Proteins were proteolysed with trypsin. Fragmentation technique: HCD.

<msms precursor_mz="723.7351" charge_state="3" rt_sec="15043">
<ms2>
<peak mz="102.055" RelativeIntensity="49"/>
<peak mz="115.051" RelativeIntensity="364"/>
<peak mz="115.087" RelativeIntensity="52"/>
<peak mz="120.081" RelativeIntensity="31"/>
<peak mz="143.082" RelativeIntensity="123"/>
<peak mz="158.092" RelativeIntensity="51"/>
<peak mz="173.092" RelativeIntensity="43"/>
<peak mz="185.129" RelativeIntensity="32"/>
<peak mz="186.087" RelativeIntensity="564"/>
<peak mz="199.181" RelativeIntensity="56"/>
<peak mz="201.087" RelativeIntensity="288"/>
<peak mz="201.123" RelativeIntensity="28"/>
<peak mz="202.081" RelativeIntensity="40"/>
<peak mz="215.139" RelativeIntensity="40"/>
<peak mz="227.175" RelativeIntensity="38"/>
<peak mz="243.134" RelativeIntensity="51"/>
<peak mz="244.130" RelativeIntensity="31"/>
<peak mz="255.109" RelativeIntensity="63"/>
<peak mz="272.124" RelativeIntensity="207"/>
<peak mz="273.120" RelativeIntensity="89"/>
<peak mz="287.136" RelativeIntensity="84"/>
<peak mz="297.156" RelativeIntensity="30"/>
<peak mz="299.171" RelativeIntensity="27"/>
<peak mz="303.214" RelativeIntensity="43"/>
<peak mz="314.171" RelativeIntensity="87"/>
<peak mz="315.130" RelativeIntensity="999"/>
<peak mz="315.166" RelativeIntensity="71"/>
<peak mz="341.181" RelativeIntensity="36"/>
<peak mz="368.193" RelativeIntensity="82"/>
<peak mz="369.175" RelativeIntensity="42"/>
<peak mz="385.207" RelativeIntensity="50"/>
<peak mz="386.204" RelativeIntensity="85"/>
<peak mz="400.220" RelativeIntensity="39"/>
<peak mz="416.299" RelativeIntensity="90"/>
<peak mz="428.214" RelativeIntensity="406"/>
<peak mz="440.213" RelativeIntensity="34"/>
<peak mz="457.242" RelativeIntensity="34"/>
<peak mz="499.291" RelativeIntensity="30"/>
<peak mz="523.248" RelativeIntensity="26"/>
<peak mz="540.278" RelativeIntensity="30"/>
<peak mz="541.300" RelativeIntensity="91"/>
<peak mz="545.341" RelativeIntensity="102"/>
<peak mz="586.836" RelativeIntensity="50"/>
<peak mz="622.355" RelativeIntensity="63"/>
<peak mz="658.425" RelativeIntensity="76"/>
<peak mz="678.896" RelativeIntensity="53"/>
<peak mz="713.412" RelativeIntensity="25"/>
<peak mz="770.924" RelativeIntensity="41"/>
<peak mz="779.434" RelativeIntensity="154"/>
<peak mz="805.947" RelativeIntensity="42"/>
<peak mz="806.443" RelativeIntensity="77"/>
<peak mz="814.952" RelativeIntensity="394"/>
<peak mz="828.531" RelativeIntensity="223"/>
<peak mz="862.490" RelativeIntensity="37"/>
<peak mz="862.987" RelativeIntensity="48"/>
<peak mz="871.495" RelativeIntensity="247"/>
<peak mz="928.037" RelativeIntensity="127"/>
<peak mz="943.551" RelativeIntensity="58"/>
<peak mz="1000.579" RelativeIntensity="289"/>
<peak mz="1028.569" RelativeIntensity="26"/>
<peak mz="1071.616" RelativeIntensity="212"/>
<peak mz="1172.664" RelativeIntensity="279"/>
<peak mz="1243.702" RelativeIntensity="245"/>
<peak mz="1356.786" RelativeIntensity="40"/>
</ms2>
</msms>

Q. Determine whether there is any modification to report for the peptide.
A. Yep: carbamylation on the N-terminus.

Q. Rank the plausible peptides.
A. (+43.01)-AAELIANSLATAGDGLIELRK
Confidence: very strong, 99%

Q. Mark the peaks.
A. {"b3": 315.130, "b2": 186.087, "b4": 428.214, "y16++": 814.952, "b1": 115.051, "y9": 1000.579, "internal-AE": 201.087, "y11": 1172.664, "y17++": 871.495, "y12": 1243.702, "y7": 828.531, "y10": 1071.616, "y15++": 779.434, "y18++": 928.037, "y4": 545.341, "b5": 541.300, "y3": 416.299, "internal-ANS": 273.120, "internal-AEL": 314.171, "internal-IANS": 386.204, "a3": 287.136, "y16-NH3++": 806.443, "y5": 658.425, "internal-NSL": 315.166, "y12++": 622.355, "internal-ANS-H2O": 255.109, "y8": 943.551, "internal-LI-CO": 199.181, "y13++": 678.896, "internal-EL": 243.134, "a2": 158.092, "y11++": 586.836, "E immonium": 102.055, "y17-NH3++": 862.987, "y2": 303.214, "internal-AT": 173.092, "y16-H2O++": 805.947, "y15-NH3++": 770.924, "internal-EL-CO": 215.139, "internal-NS": 202.081, "y13": 1356.786, "a4": 400.220, "internal-LI": 227.175, "y17-H2O++": 862.490, "internal-IA": 185.129, "internal-ATA": 244.130, "internal-NSL-H2O": 297.156, "internal-SL": 201.123, "internal-IAN": 299.171, "y14-H2O++": 713.412}

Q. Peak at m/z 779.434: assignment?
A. The peak at m/z 779.434 is y15++: the last 15 residues (NSLATAGDGLIELRK), charge 2+.

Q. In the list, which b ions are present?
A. b1, b2, b3, b4 and b5.

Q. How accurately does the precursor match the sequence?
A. Theory gives m/z 723.7340; the error is then +1.6 ppm.